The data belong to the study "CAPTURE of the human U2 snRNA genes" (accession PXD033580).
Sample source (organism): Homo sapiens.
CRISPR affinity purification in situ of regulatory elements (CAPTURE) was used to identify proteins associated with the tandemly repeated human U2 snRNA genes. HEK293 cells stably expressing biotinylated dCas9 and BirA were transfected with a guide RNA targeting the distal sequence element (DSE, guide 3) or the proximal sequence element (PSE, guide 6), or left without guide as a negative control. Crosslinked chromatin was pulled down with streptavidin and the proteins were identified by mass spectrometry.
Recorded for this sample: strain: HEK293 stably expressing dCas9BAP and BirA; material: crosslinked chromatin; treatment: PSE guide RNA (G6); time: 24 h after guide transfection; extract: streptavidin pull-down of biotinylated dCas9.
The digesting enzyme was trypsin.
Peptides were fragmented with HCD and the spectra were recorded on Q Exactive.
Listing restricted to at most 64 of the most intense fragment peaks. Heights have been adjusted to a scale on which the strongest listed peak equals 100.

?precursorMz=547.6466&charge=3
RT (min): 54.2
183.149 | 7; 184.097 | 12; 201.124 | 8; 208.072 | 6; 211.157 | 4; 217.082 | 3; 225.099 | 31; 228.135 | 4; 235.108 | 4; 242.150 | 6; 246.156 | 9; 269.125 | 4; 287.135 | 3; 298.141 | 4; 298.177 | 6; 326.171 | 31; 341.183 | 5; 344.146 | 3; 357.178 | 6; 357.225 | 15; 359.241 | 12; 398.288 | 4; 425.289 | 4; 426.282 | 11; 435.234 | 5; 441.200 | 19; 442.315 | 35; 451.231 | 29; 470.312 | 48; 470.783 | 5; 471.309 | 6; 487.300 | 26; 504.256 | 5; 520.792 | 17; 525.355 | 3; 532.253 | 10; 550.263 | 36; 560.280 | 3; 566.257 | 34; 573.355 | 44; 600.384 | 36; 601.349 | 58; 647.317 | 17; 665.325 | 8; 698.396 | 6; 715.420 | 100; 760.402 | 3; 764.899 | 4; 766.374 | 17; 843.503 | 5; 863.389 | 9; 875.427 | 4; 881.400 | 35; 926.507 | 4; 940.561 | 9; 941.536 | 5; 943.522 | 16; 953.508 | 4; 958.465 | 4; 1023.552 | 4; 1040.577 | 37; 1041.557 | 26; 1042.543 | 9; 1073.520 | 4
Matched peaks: 201.124 -> internal VT, 242.150 -> internal IQ, 246.156 -> y2, 298.177 -> internal PK(+100.02)-CO, 326.171 -> internal PK(+100.02), 344.146 -> internal K(+100.02)D, 357.178 -> internal DIQ, 357.225 -> b3, 359.241 -> y3, 441.200 -> internal PK(+100.02)D, 442.315 -> a4, 470.312 -> b4, 487.300 -> y4, 520.792 -> y8 2+, 573.355 -> a5, 600.384 -> y5, 601.349 -> b5, 698.396 -> b6, 926.507 -> b7, 943.522 -> y7, 1023.552 -> y8-NH3, 1040.577 -> y8
Candidate sequences: {"RVTIMPK(+100.02)DIQLAR": "fairly high, 90%"}
Molecular formula: C71H125N21O21S | Calculated mass: 1639.9080 Da | Matched intensity: 47% | Cleavages seen: 9 of 12 | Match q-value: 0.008 | Neutral mass: 1639.918 Da | Stretches of unproven order: R1-T3, A12-R13